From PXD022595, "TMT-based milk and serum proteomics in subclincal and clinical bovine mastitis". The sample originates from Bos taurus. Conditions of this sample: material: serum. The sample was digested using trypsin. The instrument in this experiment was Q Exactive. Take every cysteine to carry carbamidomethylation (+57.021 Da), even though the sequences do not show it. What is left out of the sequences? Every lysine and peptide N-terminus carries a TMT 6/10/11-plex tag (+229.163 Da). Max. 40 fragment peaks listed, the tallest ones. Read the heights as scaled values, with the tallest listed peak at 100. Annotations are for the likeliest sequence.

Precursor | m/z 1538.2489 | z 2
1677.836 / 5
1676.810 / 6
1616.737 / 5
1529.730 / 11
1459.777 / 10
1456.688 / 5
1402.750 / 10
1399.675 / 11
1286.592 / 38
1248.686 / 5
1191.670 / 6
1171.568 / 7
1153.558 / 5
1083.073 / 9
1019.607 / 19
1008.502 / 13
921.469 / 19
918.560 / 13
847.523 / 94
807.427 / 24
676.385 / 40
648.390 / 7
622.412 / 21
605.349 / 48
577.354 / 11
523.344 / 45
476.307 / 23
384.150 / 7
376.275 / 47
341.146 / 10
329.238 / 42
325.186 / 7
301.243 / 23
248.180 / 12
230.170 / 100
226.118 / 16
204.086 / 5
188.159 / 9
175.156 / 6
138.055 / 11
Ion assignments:
376.28  y1 +K
523.34  y2 +F
622.41  y3 +V
847.52  y5 +PQ
918.56  y6 +A
1019.61  y7 +T
1248.69  y10 +GGD
1402.75  y12 +PG
1459.78  y13 +G
329.24  b1 +V
476.31  b2 +F
605.35  b3 +E
676.39  b4 +A
807.43  b5 +M
921.47  b6 +N
1008.50  b7 +S
1171.57  b8 +Y
1286.59  b9 +D
1399.68  b10 +L
1456.69  b11 +G
1616.74  b12 +C
1153.56  b8-H2O
301.24  a1
577.35  a3
648.39  a4
1529.73  p-NH3++
226.12  internal PQ
325.19  internal PQV
384.15  internal PGGGD
230.17  intact tag
Matches:
1. VFEAMNSYDLGCGPGGGDTAPQVFK	0.99
Mods: only the fixed ones
Explained intensity: 90%
Bond coverage: 20 of 24
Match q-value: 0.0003
Stretches of unproven order: P14-G15, G16-D18, P21-Q22